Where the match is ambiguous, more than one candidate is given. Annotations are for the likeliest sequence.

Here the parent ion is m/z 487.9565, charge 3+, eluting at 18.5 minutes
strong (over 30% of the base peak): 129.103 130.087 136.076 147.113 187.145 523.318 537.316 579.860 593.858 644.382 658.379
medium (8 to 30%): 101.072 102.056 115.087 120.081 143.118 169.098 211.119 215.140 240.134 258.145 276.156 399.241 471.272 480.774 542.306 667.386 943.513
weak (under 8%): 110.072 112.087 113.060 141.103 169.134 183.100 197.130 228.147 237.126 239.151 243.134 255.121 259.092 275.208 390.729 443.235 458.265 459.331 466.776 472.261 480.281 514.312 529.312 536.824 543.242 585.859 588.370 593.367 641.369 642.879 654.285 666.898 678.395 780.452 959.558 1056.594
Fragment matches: [(147.113, "y1 +K"), (276.156, "y2 +E"), (228.147, "b2 +AR"), (443.235, "b5 +ASG"), (542.306, "b6 +V"), (641.369, "b7 +V"), (399.241, "b8²⁺ +R"), (480.774, "b9²⁺ +Y"), (537.316, "b10²⁺ +L"), (593.858, "b11²⁺ +I"), (658.379, "b12²⁺ +E"), (129.103, "y1-H2O"), (130.087, "y1-NH3"), (258.145, "y2-H2O"), (211.119, "b2-NH3"), (780.452, "b8-NH3"), (390.729, "b8-NH3²⁺"), (943.513, "b9-NH3"), (472.261, "b9-NH3²⁺"), (1056.594, "b10-NH3"), (514.312, "a6"), (215.140, "internal-IE-CO"), (243.134, "internal-IE"), (102.056, "Imm-E"), (112.087, "Imm-R-NH3"), (136.076, "Imm-Y")]
Candidate peptides:
1. ARASGVVRYLIEK - 99%
Mods: none
Explained intensity: 60%
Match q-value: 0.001
Residues the ladder does not order: A1-R2, A3-G5

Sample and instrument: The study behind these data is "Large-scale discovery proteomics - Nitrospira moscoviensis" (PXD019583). Organism of origin: Nitrospira moscoviensis. Recorded for this sample: strain: M-1; genome: NZ_CP011801.1; material: cells; medium: NOB mineral salts medium with nitrite; setting: membrane bioreactor, steady state; extract: membrane protein fraction (DDM solubilised). Peptides were generated by digestion with trypsin. Run on Q Exactive.